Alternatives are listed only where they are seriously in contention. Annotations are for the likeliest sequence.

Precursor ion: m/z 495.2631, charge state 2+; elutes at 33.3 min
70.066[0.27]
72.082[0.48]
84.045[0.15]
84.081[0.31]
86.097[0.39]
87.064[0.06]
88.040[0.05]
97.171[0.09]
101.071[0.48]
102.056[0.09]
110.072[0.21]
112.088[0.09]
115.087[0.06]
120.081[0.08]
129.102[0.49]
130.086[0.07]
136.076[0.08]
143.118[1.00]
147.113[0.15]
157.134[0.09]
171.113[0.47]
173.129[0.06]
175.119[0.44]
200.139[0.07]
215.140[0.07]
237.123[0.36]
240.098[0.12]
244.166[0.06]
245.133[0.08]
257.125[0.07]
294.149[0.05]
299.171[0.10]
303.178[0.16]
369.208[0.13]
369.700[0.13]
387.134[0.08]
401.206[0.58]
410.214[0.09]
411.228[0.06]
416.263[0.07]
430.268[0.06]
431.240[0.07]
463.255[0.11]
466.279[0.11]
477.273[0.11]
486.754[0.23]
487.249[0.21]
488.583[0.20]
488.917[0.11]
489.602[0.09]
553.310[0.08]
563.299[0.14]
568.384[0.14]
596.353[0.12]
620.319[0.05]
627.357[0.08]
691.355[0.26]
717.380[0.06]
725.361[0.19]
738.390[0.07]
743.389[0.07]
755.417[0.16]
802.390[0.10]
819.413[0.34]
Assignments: 175.119 y1 +R, 303.178 y2 +Q, 416.263 y3 +L, 563.299 y4 +M(ox), 691.355 y5 +Q, 819.413 y6 +Q, 410.214 y6++, 171.113 b2 +AV, 299.171 b3 +Q, 627.357 y5-CH4SO, 755.417 y6-CH4SO, 802.390 y6-NH3, 143.118 a2, 486.754 parent-NH3++, 72.082 immonium V, 84.045 immonium Q-NH3, 86.097 immonium L/I, 101.071 immonium Q, 112.088 immonium R-NH3
Top hit: AVQQM(ox)LQR
Conf.: 99%
Formula: C40H72N14O13S
Precursor error: -0.8 ppm
Bond coverage: 6 of 7
Neutral mass: 988.512 Da

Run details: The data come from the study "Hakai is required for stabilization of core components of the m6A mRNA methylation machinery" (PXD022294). Species of origin: Drosophila melanogaster. Sample conditions: strain: S2R+; material: cells; genotype: control knockdown (lacZ dsRNA). Proteins were cut into peptides with trypsin. Instrument = Q Exactive Plus; fragmentation = HCD.